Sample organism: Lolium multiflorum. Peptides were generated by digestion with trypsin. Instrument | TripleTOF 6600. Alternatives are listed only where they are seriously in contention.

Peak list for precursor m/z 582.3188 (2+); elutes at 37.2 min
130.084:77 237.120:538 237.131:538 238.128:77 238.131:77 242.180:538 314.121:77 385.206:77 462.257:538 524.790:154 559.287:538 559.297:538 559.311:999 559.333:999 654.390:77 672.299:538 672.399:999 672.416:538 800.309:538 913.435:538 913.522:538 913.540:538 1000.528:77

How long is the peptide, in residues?
10 residues in total.

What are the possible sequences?
* YSIQLPTDVK [99%]

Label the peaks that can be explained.
y1-NH3 at 130.084, y4 at 462.257, y5 at 559.311, y6-H2O at 654.390, y6 at 672.399, y8 at 913.540

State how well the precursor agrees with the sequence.
Theoretical m/z = 582.3190, thus error = -0.3 ppm.

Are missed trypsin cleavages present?
No.